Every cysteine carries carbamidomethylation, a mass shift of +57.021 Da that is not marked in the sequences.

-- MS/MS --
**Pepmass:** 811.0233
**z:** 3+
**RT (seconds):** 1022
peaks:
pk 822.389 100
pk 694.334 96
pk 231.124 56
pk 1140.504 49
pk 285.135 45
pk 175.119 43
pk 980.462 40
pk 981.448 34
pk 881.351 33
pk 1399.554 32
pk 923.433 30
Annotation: y1+ at 175.119, int(HF) at 285.135, y6+ at 694.334, y7+ at 822.389, y16++ at 881.351, y8+ at 923.433, y9+ at 980.462, y10+ at 1140.504, y13+ at 1399.554
Best candidate: SKHFAVTCTGSDCGTQGSSCKR, high
Molecular formula: C95H155N33O36S3; Error: +0.3 ppm; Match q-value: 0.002; Source protein: Uncharacterized protein (DPMN_031324, A0A9D4RH80); Neutral mass: 2430.048 Da

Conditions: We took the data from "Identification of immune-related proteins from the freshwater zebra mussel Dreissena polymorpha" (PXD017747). The sample was taken from Dreissena polymorpha. The enzyme used for digestion was trypsin. The experiment used Q Exactive HF as its mass spectrometer.